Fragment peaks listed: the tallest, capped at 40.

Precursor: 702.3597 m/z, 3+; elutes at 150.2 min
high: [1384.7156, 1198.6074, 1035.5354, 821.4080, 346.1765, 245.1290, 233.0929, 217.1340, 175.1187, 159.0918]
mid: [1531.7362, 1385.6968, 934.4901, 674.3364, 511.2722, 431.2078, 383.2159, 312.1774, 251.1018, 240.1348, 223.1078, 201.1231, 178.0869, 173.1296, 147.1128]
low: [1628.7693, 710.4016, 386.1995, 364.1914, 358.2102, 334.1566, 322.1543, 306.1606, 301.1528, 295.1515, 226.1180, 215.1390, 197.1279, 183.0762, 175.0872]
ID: YSLLPFWYTLFYQAHR (prob. 99%)
Elemental formula: C106H141N23O23; Monoisotopic mass: 2104.0571 Da; Mass error: +0.1 ppm; Backbone bonds with an ion: 12 of 15; Protein match: Glucosidase II alpha subunit (GANAB, A0ABI8ARR4); Protein positions: 705-720; Precursor neutral mass: 2104.057 Da; Order not fixed by the main ion series: Y1-S2, L4-P5, F6-W7
Fragment matches:
217.13,int. PF-CO
245.13,int. PF
1035.54,y8
1198.61,y9
821.41,y6
346.18,b3-H2O
159.09,W immonium
175.12,y1
233.09,b2-H2O
674.34,y5
251.10,b2
934.49,y7
431.21,int. PFW
223.11,a2
201.12,int. SL
511.27,y4
312.18,y2
173.13,int. SL-CO
1531.74,y11
383.22,y3
364.19,b3
197.13,int. TL-H2O
295.15,y2-NH3
215.14,int. TL
306.16,int. FW-CO
334.16,int. FW
358.21,int. LPF

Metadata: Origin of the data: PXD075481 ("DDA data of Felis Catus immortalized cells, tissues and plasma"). Sample organism: Felis catus. Sample conditions: material: brain tissue; health: healthy. Cleavage enzyme: trypsin. Tandem mass spectra were obtained on Q Exactive HF by means of HCD fragmentation.